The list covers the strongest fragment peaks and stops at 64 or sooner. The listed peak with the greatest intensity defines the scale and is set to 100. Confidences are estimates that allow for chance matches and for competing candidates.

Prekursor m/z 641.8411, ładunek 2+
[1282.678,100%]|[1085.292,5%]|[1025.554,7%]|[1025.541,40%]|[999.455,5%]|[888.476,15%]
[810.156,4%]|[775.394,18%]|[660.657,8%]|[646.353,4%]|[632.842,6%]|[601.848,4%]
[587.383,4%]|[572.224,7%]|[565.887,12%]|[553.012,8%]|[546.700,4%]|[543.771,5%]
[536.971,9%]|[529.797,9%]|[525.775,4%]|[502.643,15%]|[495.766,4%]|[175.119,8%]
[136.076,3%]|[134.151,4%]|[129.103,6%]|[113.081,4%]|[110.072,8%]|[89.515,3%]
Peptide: KEHLEQITER (0.99)
Matched intensity: 60% | Cleavages seen: 5 of 9 | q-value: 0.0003 | Neutral mass: 1281.668 Da | Residues the ladder does not order: K1-E2, Q6-E9
Peak labels:
[1282.678,100%] (parent)|[1085.292,5%] (?)|[1025.554,7%] (?)|[1025.541,40%] (y8)|[999.455,5%] (?)|[888.476,15%] (y7)
[810.156,4%] (?)|[775.394,18%] (y6)|[660.657,8%] (?)|[646.353,4%] (y5)|[632.842,6%] (parent-H2O++)|[601.848,4%] (?)
[587.383,4%] (?)|[572.224,7%] (?)|[565.887,12%] (?)|[553.012,8%] (?)|[546.700,4%] (?)|[543.771,5%] (?)
[536.971,9%] (?)|[529.797,9%] (?)|[525.775,4%] (?)|[502.643,15%] (?)|[495.766,4%] (?)|[175.119,8%] (y1)
[136.076,3%] (?)|[134.151,4%] (?)|[129.103,6%] (?)|[113.081,4%] (?)|[110.072,8%] (Imm-H)|[89.515,3%] (?)

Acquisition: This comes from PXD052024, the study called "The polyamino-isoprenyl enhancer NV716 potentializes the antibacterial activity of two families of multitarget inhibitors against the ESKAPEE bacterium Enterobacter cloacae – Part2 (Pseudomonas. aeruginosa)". The biological source of the sample is Pseudomonas aeruginosa BWHPSA046. Sample details: strain: PAO1; material: total cell lysate; extract: streptavidin enrichment of desthiobiotin-clicked proteins. The peptides result from digestion with trypsin. Recorded on Q Exactive Plus. Multiply charged fragments may be listed at their singly charged m/z, since the data were charge-deconvoluted.